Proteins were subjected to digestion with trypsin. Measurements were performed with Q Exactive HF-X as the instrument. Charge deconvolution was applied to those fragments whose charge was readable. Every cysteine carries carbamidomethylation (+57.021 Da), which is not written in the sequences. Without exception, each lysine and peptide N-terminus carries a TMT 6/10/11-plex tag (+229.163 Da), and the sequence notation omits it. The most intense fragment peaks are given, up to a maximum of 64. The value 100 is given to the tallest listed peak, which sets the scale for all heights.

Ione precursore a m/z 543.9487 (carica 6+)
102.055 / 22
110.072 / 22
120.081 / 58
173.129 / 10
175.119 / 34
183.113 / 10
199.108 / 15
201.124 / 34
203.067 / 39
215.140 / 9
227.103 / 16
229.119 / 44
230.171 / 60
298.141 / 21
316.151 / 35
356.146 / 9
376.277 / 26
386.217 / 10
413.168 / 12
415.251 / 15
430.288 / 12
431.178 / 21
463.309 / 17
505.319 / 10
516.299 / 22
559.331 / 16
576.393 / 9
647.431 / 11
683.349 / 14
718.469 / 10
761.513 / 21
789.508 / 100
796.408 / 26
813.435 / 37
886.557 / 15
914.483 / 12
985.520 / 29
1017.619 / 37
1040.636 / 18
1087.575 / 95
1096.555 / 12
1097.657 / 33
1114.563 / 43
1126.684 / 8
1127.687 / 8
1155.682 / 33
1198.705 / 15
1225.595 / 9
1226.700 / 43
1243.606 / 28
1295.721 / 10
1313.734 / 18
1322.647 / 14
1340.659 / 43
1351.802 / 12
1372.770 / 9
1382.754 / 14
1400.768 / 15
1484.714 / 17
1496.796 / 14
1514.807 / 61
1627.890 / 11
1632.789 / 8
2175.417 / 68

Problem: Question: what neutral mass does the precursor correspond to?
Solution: Computed: 3257.649 Da. Method: (m/z − 1.00728) × 6.

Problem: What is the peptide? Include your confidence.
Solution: AMKPPGGESSNLFGSPEEATPSSRPNR, firm

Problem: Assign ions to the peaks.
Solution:
175.12	y1
386.22	y3
813.44	y7
914.48	y8
985.52	y9
1114.56	y10
1243.61	y11
1340.66	y12
1484.71	y14
789.51	b3
886.56	b4
1040.64	b6
1097.66	b7
1226.70	b8
1313.73	b9
1400.77	b10
1514.81	b11
1627.89	b12
796.41	y7-NH3
1096.56	y10-H2O
1225.60	y11-H2O
1322.65	y12-H2O
1295.72	b9-H2O
1382.75	b10-H2O
1496.80	b11-H2O
761.51	a3
1198.71	a8
1372.77	a10
199.11	int. TP
227.10	int. PE
356.15	int. PEE
431.18	int. EEAT
102.06	Imm-E
120.08	Imm-F
230.17	intact tag